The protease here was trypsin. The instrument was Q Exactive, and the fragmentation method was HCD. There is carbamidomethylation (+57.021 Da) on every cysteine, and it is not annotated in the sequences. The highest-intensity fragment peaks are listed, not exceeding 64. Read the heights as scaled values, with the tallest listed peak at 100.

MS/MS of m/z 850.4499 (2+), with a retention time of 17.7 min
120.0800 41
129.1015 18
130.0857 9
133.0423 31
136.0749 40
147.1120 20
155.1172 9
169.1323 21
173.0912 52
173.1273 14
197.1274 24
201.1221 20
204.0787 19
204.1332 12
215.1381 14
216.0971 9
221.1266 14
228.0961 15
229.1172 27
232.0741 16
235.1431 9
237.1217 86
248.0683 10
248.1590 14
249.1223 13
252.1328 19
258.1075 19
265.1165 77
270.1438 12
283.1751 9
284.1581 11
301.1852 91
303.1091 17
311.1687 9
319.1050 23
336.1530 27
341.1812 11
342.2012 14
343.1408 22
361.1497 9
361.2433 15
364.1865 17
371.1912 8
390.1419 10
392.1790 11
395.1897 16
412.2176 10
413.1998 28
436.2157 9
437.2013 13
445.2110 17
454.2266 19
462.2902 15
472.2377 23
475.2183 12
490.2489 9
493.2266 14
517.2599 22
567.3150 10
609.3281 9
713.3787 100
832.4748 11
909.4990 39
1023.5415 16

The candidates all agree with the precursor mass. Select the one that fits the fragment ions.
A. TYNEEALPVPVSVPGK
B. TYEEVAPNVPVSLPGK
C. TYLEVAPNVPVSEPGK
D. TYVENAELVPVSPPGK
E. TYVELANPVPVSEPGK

Pick E, TYVELANPVPVSEPGK. Matched b and y ions by option: 4 for A, 4 for B, 7 for C, 6 for D and 10 for E.

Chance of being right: 99%
Ions assigned:
147.1120 y1
204.1332 y2
301.1852 y3
517.2599 y5
713.3787 y7
909.4990 y9
1023.5415 y10
265.1165 b2
364.1865 b3
493.2266 b4
129.1015 y1-H2O
130.0857 y1-NH3
283.1751 y3-H2O
284.1581 y3-NH3
412.2176 y4-H2O
413.1998 y4-NH3
475.2183 b4-H2O
237.1217 a2
169.1323 internal-PV-CO
197.1274 internal-PV
201.1221 internal-VE-CO
229.1172 internal-VE
311.1687 internal-NPV
342.2012 internal-VEL
392.1790 internal-YVE
136.0749 immonium Y